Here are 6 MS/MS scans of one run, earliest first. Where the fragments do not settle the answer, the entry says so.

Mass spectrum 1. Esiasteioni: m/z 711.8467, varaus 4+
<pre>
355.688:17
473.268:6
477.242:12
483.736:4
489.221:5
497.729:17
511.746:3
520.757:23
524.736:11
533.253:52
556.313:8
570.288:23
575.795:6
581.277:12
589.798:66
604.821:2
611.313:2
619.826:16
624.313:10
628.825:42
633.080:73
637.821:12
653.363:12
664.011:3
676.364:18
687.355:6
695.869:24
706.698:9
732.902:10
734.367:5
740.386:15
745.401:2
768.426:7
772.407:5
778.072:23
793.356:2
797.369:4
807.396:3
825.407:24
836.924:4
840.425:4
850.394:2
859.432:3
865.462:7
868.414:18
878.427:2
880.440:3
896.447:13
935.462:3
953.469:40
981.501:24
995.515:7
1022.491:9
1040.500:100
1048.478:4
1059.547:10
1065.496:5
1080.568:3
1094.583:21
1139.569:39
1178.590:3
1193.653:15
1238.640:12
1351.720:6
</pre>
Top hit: none found

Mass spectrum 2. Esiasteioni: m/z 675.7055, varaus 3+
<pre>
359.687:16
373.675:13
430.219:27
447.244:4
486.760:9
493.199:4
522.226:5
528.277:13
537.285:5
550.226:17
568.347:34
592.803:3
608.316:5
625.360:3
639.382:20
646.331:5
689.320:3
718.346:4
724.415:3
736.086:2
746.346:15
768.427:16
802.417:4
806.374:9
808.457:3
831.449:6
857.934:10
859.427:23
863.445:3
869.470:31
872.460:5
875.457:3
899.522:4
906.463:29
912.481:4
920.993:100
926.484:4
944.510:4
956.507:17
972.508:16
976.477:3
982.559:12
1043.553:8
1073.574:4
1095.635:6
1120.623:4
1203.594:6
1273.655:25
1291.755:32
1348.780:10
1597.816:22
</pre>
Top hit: IAPE[Carbamidomethyl]EHPVLLTEAPLNPK 30% / IAPEE[Carbamidomethyl]HPVLLTEAPLNPK 30% / IAPEEH[Carbamidomethyl]PVLLTEAPLNPK 15%
The doubt is over which residue is modified.
Peaks accounted for (first sequence): 550.226 (internal PE[Carbamidomethyl]EH), 568.347 (y5), 639.382 (y6), 746.346 (internal PE[Carbamidomethyl]EHPV), 768.427 (y7), 863.445 (y15-H2O 2+), 869.470 (y8), 872.460 (y15 2+), 912.481 (y16-NH3 2+), 920.993 (y16 2+), 956.507 (y17 2+), 982.559 (y9), 1043.553 (b9), 1095.635 (y10), 1291.755 (y12)

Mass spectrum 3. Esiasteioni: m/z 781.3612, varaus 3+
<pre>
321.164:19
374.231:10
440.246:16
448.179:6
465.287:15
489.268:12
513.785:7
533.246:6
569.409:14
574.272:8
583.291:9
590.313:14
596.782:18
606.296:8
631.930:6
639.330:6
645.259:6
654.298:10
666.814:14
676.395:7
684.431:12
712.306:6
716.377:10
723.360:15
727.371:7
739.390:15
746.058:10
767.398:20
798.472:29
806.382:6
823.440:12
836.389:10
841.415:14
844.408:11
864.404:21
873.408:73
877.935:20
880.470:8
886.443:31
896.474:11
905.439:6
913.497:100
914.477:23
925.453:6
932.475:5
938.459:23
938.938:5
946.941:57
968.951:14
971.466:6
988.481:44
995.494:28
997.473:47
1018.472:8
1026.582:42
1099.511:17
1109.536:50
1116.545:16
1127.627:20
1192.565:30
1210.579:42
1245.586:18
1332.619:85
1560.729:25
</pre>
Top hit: GAGYTFGQDISEQFNHTNN[Deamidated]LK 55% / GAGYTFGQDISEQFNHTN[Deamidated]NLK 45%
The doubt is over which residue is modified.
Peaks accounted for (first sequence): 489.268 (y4), 590.313 (y5), 666.814 (y11 2+), 723.360 (y12 2+), 727.371 (y6), 836.389 (y14-NH3 2+), 841.415 (y7), 864.404 (y15-H2O 2+), 873.408 (y15 2+), 946.941 (y16 2+), 971.466 (y8-NH3), 988.481 (y8), 997.473 (y17 2+), 1099.511 (y9-NH3), 1116.545 (y9), 1245.586 (y10), 1332.619 (y11), 1560.729 (y13)

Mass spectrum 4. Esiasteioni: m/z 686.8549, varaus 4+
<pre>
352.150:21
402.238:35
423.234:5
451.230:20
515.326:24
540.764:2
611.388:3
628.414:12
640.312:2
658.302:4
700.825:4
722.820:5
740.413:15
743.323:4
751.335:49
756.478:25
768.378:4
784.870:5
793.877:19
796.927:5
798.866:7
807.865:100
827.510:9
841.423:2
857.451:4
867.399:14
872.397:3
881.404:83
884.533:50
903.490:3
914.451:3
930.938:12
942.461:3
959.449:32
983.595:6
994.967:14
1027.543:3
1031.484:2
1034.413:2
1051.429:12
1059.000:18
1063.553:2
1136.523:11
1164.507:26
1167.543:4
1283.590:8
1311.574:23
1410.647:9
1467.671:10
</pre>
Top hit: unknown

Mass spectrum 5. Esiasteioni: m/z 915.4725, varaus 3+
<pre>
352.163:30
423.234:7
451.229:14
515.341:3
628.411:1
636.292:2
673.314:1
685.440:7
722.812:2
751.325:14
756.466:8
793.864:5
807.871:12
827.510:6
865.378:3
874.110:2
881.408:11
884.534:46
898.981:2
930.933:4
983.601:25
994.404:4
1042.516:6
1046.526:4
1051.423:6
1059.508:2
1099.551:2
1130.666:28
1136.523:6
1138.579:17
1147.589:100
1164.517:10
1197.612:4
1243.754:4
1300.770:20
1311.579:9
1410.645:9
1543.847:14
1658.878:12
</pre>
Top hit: VDHVPLGC[Propionamide]GHDNEGLFVGAAGLLGLGR 70%
Peaks accounted for: 352.163 (b3), 423.234 (a4), 451.229 (b4), 628.411 (y6), 636.292 (internal PLGC[Propionamide]GH), 685.440 (y7), 722.812 (b13 2+), 751.325 (b14 2+), 756.466 (y8), 807.871 (b15 2+), 827.510 (y9), 881.408 (b16 2+), 884.534 (y10), 930.933 (b17 2+), 983.601 (y11), 1042.516 (y21 2+), 1130.666 (y12), 1138.579 (y23-H2O 2+), 1147.589 (y23 2+), 1243.754 (y13), 1300.770 (y14), 1543.847 (y16), 1658.878 (y17)

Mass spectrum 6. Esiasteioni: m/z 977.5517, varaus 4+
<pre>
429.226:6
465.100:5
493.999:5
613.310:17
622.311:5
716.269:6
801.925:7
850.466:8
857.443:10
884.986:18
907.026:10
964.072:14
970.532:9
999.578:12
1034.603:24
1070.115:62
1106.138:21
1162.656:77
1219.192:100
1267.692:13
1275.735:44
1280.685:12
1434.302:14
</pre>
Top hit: RVLSGESGAIADSLILNAAAALLVSNRVQTLAEGVTVAR via the M+1 peak 90%
Formula: C168H293N51O55 | Theoretical neutral mass: 3905.1698 Da | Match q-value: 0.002
Peaks accounted for: 429.226 (b9 2+), 613.310 (b13-H2O 2+), 622.311 (b13 2+), 850.466 (y16 2+), 857.443 (b9), 907.026 (y17 2+), 970.532 (b10), 1034.603 (y20 2+), 1070.115 (y21 2+), 1162.656 (y23 2+), 1219.192 (y24 2+), 1275.735 (y25 2+)

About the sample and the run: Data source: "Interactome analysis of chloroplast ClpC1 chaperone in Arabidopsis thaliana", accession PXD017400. Source organism: Arabidopsis thaliana. The sample: material: rosette leaf, StrepTactin affinity eluate. Cleaved with trypsin. Instrument | Q Exactive.